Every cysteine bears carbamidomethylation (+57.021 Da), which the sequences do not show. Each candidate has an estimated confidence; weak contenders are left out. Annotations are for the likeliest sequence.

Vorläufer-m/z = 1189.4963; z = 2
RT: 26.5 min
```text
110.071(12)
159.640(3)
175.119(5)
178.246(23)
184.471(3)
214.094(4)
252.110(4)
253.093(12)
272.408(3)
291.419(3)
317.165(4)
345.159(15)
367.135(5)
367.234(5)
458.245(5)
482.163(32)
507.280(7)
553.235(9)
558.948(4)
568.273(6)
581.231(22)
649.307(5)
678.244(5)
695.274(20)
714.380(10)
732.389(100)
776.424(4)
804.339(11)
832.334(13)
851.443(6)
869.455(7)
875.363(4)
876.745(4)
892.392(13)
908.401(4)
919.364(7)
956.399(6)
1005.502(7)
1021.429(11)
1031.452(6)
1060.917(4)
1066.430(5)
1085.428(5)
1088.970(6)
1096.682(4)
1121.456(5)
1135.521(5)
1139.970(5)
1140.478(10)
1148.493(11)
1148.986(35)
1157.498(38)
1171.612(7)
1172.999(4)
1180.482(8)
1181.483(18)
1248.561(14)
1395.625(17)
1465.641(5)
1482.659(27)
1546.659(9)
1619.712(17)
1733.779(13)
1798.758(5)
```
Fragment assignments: [(175.119, "y1"), (1085.428, "y8"), (1546.659, "y12"), (253.093, "b2"), (367.135, "b3"), (482.163, "b4"), (581.231, "b5"), (695.274, "b6"), (832.334, "b7"), (919.364, "b8"), (1066.430, "b9"), (1180.482, "b10"), (649.307, "y5-CH4SO"), (892.392, "y7-CH4SO"), (1021.429, "y8-CH4SO"), (1181.483, "y9-NH3"), (1248.561, "y10-CH4SO"), (1395.625, "y11-CH4SO"), (1482.659, "y12-CH4SO"), (1619.712, "y13-CH4SO"), (678.244, "b6-NH3"), (553.235, "a5"), (804.339, "a7"), (1157.498, "precursor-CH4SO^2"), (110.071, "Imm-H")]
Rank 1: HDNDVNHSFNIENEM[Oxidation]NNYR - secure, 99%
Mods: oxidation on M15 | Monoisotopic mass: 2376.9778 Da | Error: +0.1 ppm | Intensity explained: 48% | Neutral mass: 2376.978 Da | Residues the ladder does not order: H1-D2, E12-Y18

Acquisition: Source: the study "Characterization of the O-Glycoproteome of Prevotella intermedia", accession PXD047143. Species of origin: Prevotella intermedia ATCC 25611 = DSM 20706. Sample details: strain: ATCC 25611. Protease for the digest: trypsin. Measurements were performed with Orbitrap Fusion Lumos as the instrument.